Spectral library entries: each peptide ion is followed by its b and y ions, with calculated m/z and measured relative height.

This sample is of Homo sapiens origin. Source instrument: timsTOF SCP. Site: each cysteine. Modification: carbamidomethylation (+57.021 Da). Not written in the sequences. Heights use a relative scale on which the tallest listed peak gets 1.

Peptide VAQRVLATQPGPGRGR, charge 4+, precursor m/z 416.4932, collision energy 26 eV
271.662 ... 0.07 [y5 2+]
277.674 ... 0.32 [b5 2+]
334.216 ... 0.35 [b6 2+]
348.699 ... 0.38 [y7 2+]
455.272 ... 0.41 [b4]
463.252 ... 1.00 [y9 2+]
498.770 ... 0.25 [y10 2+]
542.316 ... 0.21 [y5]
554.341 ... 0.24 [b5]
555.312 ... 0.30 [y11 2+]
599.337 ... 0.20 [y6]
604.847 ... 0.39 [y12 2+]
667.425 ... 0.27 [b6]
696.390 ... 0.21 [y7]
738.462 ... 0.16 [b7]
996.533 ... 0.03 [y10]

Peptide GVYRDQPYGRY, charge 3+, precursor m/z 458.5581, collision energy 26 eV
320.160 ... 0.88 [b3]
395.204 ... 0.63 [y3]
476.262 ... 0.77 [b4]
527.757 ... 0.28 [y8 2+]
558.267 ... 0.80 [y4]
591.289 ... 0.73 [b5]
609.289 ... 1.00 [y9 2+]
655.320 ... 0.77 [y5]
719.347 ... 0.37 [b6]

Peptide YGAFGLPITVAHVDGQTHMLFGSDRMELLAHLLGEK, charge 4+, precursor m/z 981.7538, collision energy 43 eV
292.129 ... 1.00 [b3]
446.261 ... 0.59 [y4]
496.219 ... 0.88 [b5]
609.303 ... 0.94 [b6]
627.350 ... 0.09 [y11 2+]
1227.652 ... 0.12 [b12]

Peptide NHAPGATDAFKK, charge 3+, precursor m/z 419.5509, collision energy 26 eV
275.208 ... 0.51 [y2]
323.146 ... 0.47 [b3]
355.198 ... 0.93 [y6 2+]
419.227 ... 0.75 [y8 2+]
420.199 ... 0.06 [b4]
422.276 ... 0.50 [y3]
467.753 ... 0.74 [y9 2+]
477.220 ... 0.50 [b5]
493.313 ... 1.00 [y4]
503.272 ... 0.56 [y10 2+]
548.258 ... 0.55 [b6]
608.340 ... 0.54 [y5]
780.425 ... 0.30 [y7]